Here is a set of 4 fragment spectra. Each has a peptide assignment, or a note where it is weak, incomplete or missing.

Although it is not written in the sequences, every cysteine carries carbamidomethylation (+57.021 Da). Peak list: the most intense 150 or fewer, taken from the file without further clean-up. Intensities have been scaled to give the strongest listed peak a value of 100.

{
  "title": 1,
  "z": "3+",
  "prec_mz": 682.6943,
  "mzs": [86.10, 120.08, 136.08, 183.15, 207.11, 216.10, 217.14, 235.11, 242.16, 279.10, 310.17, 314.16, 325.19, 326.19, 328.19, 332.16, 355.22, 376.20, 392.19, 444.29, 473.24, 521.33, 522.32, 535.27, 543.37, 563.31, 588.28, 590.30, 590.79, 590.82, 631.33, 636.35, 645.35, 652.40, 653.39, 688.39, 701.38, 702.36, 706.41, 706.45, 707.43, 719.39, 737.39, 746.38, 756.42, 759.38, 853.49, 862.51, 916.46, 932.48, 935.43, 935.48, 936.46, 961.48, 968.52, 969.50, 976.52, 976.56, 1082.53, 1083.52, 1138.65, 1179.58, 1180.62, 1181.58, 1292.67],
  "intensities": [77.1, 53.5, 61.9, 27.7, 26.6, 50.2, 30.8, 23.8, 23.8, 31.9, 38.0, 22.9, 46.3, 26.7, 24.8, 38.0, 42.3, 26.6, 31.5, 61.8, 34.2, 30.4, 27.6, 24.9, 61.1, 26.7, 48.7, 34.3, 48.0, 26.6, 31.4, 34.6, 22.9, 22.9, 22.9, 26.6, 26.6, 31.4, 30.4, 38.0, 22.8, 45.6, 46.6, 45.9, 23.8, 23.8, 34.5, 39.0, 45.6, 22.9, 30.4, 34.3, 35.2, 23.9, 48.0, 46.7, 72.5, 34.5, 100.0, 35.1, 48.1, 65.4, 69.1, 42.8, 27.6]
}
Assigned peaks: 86.10 -> immonium L/I; 120.08 -> immonium F; 136.08 -> immonium Y; 216.10 -> b2; 310.17 -> y2; 325.19 -> internal-NPL; 332.16 -> internal-PFS; 473.24 -> y3; 588.28 -> y4; 590.30 -> y9(2+); 636.35 -> b6-NH3; 737.39 -> b7-NH3; 1082.53 -> y8; 1179.58 -> y9; 1180.62 -> b11-H2O; 1292.67 -> y10
Best candidate: TNPLNITLPFSFIDYYK
Est. probability: 0.90
Share of listed intensity explained: 33%
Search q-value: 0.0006
Stretches of unproven order: T1-N2, P3-T7, F10-I13, Y16-K17

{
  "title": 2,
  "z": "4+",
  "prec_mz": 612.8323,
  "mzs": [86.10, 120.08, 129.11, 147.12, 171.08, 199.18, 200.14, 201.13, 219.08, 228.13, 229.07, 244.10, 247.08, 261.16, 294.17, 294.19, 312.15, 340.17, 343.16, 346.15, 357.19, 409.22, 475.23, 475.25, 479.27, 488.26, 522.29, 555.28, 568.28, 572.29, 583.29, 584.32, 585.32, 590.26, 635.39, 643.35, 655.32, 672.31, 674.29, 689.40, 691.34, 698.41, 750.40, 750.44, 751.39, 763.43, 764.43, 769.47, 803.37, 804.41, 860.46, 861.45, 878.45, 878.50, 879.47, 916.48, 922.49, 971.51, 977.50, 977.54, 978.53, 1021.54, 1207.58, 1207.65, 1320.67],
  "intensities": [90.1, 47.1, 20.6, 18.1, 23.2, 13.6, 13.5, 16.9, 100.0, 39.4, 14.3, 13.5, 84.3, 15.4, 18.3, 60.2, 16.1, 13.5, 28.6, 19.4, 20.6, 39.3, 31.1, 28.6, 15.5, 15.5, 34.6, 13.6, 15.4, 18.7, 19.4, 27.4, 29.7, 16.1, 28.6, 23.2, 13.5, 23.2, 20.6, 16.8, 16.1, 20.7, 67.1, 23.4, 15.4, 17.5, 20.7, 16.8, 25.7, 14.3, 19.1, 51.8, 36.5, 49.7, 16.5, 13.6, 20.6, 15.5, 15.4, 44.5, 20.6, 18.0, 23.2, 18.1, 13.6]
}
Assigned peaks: 86.10 -> immonium L/I; 120.08 -> immonium F; 200.14 -> y2-H2O; 475.23 -> y4; 583.29 -> b5; 590.26 -> y5; 672.31 -> y6-NH3; 803.37 -> y7; 922.49 -> b8; 978.53 -> b18-H2O(2+); 1021.54 -> b9; 1320.67 -> b12
Best candidate: FALNHPELVEGLVLINVDPCAK
Est. probability: 0.90
Share of listed intensity explained: 20%
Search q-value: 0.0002
Stretches of unproven order: F1-H5, P6-L8, E10-L12, V13-I15, N16-V17, P19-K22

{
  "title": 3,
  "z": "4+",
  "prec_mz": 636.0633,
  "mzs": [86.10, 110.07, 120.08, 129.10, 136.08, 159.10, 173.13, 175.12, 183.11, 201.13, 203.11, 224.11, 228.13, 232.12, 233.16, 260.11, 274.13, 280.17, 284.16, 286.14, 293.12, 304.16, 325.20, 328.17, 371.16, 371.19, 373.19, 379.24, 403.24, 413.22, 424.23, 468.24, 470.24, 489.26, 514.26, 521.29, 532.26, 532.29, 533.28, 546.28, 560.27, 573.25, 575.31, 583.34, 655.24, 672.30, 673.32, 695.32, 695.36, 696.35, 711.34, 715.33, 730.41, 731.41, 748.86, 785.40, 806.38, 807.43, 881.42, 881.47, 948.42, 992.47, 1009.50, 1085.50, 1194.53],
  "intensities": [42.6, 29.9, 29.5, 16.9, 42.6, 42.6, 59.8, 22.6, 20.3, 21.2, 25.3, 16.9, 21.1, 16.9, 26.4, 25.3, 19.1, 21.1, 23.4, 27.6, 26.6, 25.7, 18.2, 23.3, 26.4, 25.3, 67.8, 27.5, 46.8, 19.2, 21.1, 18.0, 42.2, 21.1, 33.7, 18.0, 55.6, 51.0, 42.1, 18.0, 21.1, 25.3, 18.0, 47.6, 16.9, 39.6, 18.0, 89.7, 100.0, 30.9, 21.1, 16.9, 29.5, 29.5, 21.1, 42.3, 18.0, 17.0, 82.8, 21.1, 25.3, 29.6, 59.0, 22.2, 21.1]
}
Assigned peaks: 86.10 -> immonium L/I; 120.08 -> immonium F; 136.08 -> immonium Y; 175.12 -> y1; 304.16 -> y2; 373.19 -> internal-LCV; 470.24 -> internal-PLCV; 514.26 -> y4-H2O; 532.26 -> y4; 560.27 -> y8-H2O(2+); 672.30 -> b6; 695.32 -> y5; 785.40 -> b7; 881.42 -> y6; 1194.53 -> y9
Best candidate: SDPLCVLFLNTSGQQWYEVER
Est. probability: 0.90
Share of listed intensity explained: 32%
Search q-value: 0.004
Stretches of unproven order: S1-V6, F8-S12, G13-Q15, E18-V19

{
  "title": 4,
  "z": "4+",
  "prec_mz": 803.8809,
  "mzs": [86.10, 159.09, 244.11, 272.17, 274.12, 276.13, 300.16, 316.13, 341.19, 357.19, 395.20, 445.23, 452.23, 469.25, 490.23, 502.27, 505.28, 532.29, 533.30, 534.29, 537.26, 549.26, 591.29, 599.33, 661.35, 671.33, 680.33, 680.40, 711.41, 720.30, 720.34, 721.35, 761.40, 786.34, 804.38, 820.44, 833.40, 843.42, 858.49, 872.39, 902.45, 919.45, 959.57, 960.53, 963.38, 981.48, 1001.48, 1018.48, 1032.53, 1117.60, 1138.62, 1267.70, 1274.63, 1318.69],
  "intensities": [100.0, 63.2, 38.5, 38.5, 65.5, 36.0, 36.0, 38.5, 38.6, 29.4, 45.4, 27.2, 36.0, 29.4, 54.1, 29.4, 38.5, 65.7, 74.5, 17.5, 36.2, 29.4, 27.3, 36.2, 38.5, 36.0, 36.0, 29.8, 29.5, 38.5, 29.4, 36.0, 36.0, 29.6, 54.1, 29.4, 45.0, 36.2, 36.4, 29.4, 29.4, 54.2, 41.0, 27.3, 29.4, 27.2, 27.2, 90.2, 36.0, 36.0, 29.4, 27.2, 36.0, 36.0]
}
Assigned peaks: 86.10 -> immonium L/I; 159.09 -> immonium W; 274.12 -> b2; 490.23 -> y4; 720.30 -> y6; 833.40 -> y7; 872.39 -> b8; 1018.48 -> y9
Best candidate: ICPADPAFFSFINNSDLWVANIETGEER
Est. probability: 0.60

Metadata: Species: Homo sapiens. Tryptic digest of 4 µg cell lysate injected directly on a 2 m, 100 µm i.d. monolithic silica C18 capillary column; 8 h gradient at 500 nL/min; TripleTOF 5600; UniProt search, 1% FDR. The protease here was trypsin. The instrument was TripleTOF 5600.